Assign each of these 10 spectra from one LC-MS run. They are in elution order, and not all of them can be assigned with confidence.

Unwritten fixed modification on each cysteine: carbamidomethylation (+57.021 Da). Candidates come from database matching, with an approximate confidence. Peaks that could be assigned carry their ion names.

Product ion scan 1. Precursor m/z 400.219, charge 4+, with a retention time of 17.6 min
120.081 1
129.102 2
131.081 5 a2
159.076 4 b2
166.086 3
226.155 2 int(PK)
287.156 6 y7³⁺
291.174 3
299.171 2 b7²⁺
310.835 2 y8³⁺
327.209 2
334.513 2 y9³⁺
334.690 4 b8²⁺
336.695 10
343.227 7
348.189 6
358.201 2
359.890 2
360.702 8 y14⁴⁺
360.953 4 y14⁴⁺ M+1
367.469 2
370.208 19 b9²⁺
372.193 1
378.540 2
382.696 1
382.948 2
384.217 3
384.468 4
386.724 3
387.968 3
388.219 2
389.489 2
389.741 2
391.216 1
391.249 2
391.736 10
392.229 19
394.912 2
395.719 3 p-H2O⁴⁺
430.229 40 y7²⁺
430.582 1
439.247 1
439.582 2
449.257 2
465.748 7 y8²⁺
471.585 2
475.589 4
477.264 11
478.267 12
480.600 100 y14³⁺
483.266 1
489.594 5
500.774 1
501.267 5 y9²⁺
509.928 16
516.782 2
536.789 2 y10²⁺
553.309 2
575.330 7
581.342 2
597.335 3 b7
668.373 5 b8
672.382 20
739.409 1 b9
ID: SAPKAAAAAPSRASWR - 90%

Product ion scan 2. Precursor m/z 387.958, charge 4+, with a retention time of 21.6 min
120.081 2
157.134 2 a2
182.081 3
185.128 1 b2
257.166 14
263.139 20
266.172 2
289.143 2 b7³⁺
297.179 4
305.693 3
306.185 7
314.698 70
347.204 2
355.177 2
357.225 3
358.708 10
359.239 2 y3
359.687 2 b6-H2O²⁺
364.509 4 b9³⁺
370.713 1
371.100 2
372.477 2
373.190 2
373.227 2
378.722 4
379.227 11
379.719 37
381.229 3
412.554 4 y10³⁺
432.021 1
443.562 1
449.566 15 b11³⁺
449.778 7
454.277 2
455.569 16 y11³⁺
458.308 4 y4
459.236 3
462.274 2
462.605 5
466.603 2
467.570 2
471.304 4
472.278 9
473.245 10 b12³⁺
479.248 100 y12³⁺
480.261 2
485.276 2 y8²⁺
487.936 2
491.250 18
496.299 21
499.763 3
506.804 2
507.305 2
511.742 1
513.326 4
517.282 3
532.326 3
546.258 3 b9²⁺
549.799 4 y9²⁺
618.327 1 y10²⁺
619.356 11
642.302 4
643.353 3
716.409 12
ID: LAEHEREPEVRAL - 99%

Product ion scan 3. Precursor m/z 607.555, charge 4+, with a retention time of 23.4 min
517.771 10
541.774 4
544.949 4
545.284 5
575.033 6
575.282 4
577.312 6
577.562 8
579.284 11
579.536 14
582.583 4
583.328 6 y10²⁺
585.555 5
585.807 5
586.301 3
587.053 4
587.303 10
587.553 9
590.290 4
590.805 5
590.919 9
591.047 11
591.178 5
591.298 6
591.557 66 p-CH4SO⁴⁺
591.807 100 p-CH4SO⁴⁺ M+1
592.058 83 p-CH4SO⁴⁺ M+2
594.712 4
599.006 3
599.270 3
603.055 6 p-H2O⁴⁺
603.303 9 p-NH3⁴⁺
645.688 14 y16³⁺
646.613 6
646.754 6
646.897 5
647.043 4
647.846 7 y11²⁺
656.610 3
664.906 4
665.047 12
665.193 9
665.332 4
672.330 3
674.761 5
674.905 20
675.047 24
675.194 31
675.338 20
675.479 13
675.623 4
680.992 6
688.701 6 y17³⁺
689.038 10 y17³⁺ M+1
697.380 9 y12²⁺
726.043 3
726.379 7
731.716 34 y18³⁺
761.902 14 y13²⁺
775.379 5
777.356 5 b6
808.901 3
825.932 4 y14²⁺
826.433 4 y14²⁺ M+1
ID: SM[+15.9949]EERKQEVEVHRDGLRAEL - 90%

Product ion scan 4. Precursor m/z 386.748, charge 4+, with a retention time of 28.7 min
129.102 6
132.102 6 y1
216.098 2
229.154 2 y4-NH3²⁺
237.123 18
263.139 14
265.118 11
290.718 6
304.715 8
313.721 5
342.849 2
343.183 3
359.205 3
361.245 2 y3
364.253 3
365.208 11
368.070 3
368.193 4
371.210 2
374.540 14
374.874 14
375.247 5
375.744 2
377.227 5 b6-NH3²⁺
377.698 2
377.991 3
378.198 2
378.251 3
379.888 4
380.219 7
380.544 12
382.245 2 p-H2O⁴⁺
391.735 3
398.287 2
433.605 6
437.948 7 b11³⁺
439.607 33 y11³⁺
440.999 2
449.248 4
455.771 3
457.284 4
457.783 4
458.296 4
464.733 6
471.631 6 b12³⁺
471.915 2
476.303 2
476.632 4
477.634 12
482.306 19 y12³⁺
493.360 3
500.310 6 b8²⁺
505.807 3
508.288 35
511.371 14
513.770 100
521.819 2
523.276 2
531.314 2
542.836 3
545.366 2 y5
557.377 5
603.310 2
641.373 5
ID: VKLRICTKAIKTL - 95%

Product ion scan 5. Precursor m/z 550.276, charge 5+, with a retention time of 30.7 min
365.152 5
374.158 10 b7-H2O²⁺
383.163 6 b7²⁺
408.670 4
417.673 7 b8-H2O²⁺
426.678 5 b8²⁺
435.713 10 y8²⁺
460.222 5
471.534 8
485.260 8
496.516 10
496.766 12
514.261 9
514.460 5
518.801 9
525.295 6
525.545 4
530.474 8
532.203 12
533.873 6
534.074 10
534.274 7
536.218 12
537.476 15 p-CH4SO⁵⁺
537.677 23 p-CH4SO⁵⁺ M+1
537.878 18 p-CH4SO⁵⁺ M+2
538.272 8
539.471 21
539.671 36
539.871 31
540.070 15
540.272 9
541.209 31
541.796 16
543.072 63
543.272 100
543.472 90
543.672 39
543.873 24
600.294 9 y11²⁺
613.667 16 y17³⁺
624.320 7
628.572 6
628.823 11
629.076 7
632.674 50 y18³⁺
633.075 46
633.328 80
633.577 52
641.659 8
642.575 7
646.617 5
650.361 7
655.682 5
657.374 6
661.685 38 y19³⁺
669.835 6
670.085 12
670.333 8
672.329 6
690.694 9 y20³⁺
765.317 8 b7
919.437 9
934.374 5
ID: AM[+15.9949]TRDSSSGGSIRLITLDGTGAHHKY - 60%

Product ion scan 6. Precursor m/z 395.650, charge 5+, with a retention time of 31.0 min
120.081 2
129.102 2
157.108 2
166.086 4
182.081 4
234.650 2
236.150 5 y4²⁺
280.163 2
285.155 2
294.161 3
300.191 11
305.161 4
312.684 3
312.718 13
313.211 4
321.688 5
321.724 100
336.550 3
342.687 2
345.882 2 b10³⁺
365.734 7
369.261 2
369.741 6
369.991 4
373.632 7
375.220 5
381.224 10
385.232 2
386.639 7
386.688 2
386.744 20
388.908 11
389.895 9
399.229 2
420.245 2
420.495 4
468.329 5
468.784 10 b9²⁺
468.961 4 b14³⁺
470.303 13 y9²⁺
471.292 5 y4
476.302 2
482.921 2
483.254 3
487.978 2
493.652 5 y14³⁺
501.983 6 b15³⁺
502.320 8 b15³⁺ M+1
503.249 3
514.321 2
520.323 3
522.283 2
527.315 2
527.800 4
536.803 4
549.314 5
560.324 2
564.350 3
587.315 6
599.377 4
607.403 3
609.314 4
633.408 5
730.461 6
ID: AKQPAQKLAVGIKAVPNKL - 85%

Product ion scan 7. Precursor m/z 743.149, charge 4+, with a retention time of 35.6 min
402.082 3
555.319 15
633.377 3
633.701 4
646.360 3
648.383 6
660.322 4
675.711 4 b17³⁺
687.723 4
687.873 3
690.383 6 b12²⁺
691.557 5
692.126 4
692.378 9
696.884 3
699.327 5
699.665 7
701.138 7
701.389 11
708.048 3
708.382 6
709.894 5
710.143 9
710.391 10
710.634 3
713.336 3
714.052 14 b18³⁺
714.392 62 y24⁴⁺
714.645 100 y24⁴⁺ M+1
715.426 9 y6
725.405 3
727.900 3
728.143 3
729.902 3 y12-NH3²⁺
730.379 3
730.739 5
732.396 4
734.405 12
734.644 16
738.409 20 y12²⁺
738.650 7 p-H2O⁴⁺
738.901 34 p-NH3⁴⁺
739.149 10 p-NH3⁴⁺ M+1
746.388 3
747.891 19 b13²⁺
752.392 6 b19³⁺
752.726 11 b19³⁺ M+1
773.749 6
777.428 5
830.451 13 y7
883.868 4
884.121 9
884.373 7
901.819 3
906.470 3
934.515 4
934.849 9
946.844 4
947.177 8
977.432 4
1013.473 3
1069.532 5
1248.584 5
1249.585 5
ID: DNRTRKTNPKAPDFVRKDDRAVALW - 60%

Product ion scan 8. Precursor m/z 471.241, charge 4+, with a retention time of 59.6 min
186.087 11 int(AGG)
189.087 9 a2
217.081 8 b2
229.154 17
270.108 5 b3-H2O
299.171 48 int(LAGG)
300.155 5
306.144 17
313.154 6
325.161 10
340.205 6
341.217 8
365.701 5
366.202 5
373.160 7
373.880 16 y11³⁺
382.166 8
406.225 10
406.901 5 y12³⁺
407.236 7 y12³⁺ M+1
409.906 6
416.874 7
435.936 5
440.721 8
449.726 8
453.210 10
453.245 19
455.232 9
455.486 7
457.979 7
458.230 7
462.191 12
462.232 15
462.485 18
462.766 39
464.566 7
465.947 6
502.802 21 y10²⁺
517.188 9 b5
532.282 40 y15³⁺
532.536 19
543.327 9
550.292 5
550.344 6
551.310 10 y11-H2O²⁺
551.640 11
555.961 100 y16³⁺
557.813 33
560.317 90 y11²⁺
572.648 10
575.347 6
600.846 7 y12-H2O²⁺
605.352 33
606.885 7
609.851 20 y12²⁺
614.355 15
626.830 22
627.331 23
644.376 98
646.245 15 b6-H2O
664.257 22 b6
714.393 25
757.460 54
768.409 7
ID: DTANDFVDGALAGGKKRF - 90%

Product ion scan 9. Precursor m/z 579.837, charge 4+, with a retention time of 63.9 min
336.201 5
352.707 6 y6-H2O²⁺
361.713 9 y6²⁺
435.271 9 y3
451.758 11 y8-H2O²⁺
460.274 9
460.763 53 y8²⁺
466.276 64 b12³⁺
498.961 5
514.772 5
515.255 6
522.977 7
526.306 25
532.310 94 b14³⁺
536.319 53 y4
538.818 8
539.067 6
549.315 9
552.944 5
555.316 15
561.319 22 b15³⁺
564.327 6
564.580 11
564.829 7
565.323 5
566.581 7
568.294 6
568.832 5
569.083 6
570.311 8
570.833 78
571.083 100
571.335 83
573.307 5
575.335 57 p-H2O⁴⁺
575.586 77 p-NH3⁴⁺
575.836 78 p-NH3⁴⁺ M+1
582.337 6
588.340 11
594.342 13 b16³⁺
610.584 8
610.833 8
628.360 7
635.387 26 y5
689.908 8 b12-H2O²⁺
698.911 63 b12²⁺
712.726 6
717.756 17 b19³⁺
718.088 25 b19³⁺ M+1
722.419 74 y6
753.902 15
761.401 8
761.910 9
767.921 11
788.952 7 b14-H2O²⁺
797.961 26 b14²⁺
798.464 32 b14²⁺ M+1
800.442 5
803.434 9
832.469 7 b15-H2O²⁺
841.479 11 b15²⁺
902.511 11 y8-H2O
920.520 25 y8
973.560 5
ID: VTQKKVQDKLIDPTSVTRLF - 90%

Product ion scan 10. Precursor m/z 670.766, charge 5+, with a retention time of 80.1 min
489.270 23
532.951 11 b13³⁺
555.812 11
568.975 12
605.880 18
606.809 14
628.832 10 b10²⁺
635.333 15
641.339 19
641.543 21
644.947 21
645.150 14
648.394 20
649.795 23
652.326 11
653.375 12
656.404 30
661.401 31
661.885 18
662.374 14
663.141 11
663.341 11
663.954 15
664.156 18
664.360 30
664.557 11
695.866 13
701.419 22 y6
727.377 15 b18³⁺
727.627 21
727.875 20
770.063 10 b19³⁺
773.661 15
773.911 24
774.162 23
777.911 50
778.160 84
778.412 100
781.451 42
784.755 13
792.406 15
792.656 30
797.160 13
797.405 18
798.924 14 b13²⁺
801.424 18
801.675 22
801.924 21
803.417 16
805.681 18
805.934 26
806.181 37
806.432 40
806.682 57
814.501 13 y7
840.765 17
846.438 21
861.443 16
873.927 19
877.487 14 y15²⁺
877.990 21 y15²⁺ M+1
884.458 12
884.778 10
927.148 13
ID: KLPRFLEDEQPKDPEQTKQDLIEKIAQL - 60%

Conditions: The sample was obtained from Chlamydomonas reinhardtii. Native lysate fractionated on BioSep SEC-s-4000; fractions crosslinked with 0.5 mM DSSO for 1 h, ultrafiltered, reduced/alkylated, digested with trypsin or chymotrypsin, C18 desalted; Orbitrap Fusion Lumos, 135 min data-dependent MS2 (CID) and MS3 (HCD) crosslink method. Experimental condition: run type: fraction series; strain: UTEX 90; material: whole-cell native extract; treatment: DSSO crosslinking (0.5 mM, 1 hour); extract: size exclusion chromatography fraction of native extract; fraction: SEC fraction 16. Enzymatic digestion was performed using chymotrypsin. Spectra from Orbitrap Fusion Lumos, fragmentation method CID.